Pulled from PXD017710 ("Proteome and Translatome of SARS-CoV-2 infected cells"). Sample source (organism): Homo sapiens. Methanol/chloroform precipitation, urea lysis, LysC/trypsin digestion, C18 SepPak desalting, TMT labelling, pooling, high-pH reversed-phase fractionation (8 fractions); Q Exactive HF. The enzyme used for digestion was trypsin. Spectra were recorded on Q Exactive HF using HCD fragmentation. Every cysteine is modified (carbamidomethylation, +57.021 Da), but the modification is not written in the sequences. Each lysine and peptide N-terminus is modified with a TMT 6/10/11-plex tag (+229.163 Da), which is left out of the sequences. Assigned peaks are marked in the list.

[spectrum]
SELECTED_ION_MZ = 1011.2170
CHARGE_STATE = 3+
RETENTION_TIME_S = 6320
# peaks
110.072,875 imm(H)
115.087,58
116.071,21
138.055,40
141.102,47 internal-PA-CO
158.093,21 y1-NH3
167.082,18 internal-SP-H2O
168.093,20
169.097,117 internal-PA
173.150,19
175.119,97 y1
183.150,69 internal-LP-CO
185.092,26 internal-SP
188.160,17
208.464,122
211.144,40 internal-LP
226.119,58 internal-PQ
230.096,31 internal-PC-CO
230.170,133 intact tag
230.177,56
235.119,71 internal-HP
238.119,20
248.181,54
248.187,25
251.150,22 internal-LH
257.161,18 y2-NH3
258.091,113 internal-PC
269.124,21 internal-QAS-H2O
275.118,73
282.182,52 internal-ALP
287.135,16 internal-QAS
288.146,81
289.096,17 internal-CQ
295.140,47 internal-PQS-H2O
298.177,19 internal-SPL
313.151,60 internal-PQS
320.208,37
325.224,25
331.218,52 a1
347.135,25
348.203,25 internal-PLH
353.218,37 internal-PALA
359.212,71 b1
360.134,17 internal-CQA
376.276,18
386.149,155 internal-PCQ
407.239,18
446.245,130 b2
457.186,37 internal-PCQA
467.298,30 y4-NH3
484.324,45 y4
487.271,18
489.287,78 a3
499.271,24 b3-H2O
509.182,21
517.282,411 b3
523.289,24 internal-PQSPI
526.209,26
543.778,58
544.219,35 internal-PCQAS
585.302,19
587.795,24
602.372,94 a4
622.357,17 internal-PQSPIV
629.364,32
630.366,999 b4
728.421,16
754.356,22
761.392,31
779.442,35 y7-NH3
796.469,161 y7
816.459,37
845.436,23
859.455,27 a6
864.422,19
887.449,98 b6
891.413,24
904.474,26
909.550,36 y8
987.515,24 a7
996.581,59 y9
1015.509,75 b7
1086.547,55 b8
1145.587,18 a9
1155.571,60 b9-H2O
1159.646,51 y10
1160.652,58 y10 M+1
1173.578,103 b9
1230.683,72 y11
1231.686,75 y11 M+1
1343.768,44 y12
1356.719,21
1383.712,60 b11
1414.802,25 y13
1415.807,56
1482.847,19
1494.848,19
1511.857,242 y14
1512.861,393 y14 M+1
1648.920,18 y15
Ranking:
  ESALPCQASPLHPALAYSLPQSPIVR | confident
Modified residues: only the fixed ones; Theoretical neutral mass: 3030.6164 Da; Error: +4.2 ppm; Matched intensity: 83%; Cleavages seen: 19 of 25; Protein: Glycosylated lysosomal membrane protein (GLMP, Q8WWB7); Location: 295-320; Species: Homo sapiens; Neutral mass: 3030.629 Da